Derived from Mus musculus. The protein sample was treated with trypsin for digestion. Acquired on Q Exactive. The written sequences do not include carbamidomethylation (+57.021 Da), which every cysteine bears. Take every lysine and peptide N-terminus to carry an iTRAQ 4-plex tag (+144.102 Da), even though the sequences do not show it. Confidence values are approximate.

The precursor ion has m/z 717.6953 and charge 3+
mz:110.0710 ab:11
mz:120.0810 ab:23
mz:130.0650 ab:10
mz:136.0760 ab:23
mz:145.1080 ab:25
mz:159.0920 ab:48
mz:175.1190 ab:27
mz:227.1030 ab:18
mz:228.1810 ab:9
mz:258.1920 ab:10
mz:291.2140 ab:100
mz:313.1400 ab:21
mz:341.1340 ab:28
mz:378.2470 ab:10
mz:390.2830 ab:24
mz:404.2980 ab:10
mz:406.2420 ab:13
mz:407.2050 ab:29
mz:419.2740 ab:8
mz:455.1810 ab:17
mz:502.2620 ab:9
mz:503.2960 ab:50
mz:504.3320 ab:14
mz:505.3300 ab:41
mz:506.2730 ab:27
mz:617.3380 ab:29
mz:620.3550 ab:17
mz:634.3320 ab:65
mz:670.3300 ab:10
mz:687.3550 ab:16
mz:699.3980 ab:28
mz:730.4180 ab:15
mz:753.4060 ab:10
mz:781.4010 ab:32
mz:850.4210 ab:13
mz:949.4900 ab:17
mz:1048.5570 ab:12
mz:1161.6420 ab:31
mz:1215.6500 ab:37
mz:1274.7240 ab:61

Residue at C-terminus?
K, lysine.

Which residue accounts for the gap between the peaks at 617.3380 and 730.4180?
A difference of 113.0800 is observed; it matches leucine or isoleucine (L/I), residue mass 113.0841.

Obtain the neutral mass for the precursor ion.
2150.064 Da, from (m/z − 1.00728) × 3.

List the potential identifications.
FDVQFPENNWINPDK
Reliability: 0.99
Also possible: none

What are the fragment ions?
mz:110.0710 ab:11 ?
mz:120.0810 ab:23 imm(F)
mz:130.0650 ab:10 ?
mz:136.0760 ab:23 ?
mz:145.1080 ab:25 whole tag
mz:159.0920 ab:48 imm(W)
mz:175.1190 ab:27 ?
mz:227.1030 ab:18 int. PE
mz:228.1810 ab:9 ?
mz:258.1920 ab:10 ?
mz:291.2140 ab:100 y1
mz:313.1400 ab:21 ?
mz:341.1340 ab:28 ?
mz:378.2470 ab:10 ?
mz:390.2830 ab:24 ?
mz:404.2980 ab:10 ?
mz:406.2420 ab:13 y2
mz:407.2050 ab:29 b2
mz:419.2740 ab:8 ?
mz:455.1810 ab:17 ?
mz:502.2620 ab:9 ?
mz:503.2960 ab:50 y3
mz:504.3320 ab:14 ?
mz:505.3300 ab:41 ?
mz:506.2730 ab:27 b3
mz:617.3380 ab:29 y4
mz:620.3550 ab:17 ?
mz:634.3320 ab:65 b4
mz:670.3300 ab:10 ?
mz:687.3550 ab:16 ?
mz:699.3980 ab:28 ?
mz:730.4180 ab:15 y5
mz:753.4060 ab:10 a5
mz:781.4010 ab:32 b5
mz:850.4210 ab:13 ?
mz:949.4900 ab:17 ?
mz:1048.5570 ab:12 ?
mz:1161.6420 ab:31 ?
mz:1215.6500 ab:37 ?
mz:1274.7240 ab:61 ?

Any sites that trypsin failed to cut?
No, none.